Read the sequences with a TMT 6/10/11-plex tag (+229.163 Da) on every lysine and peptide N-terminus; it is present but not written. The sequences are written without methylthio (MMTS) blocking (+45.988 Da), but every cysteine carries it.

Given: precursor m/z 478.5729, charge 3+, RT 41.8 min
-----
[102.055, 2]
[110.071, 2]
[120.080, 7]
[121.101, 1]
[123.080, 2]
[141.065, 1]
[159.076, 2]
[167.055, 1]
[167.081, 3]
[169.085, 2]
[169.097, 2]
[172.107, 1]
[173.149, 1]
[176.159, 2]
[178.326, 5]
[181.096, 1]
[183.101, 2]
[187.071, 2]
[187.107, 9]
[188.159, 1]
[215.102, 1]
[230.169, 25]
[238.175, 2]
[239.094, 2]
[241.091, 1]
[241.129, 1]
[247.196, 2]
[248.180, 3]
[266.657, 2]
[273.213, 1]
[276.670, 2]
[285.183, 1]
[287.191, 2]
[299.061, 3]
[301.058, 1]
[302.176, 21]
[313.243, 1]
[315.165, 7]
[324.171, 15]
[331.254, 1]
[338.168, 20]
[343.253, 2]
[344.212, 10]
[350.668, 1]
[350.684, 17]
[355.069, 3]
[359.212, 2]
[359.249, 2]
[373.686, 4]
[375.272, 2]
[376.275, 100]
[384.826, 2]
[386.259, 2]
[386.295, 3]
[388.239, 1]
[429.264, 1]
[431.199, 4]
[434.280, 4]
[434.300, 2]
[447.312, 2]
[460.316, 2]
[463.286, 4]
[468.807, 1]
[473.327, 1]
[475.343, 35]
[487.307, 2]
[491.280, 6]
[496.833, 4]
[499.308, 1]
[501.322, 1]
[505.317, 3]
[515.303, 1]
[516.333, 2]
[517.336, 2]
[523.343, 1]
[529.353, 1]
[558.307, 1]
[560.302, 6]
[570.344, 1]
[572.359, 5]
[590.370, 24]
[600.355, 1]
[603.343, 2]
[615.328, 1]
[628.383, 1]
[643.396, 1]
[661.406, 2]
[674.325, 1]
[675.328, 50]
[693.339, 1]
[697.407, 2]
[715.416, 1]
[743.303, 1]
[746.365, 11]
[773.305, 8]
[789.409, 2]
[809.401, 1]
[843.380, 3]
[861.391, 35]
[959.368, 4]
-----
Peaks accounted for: y1 +K at 376.275; y2 +V at 475.343; y2++ at 238.175; y3 +D at 590.370; y4 +A at 661.406; b1 +G at 287.191; b2 +G at 344.212; b3 +F at 491.280; b5 +S(ph)D at 773.305; b7 +AD at 959.368; y1-NH3 at 359.249; y3-H2O at 572.359; y4-H2O at 643.396; b4-H3PO4 at 560.302; b5-H3PO4 at 675.328; b6-H3PO4 at 746.365; b7-H3PO4 at 861.391; a3 at 463.286; internal DA-CO at 159.076; internal DA at 187.071; internal DV-CO at 187.107; internal DV at 215.102; imm(F) at 120.080; tag ion at 230.169
ID: GGFS(ph)DADVK [0.99]
Modified residues: phosphorylation on S4
Molecular formula: C54[13C]8H99N12[15N]2O22P
Calculated monoisotopic mass: 1432.7005 Da
Precursor mass error: -2.5 ppm
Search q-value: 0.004
Observed mass: 1432.697 Da
Stretches of unproven order: S4-D5

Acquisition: Sample organism: Mus musculus. Sample conditions: strain: C57BL/6J; material: quadriceps muscle; extract: TiO2 phosphopeptide enrichment (acetyl-lysine flow-through); sex: female; mixed groups: young, aged, aged + Corylin, pooled reference. Proteolysis: trypsin. MS instrument: Orbitrap Fusion Lumos.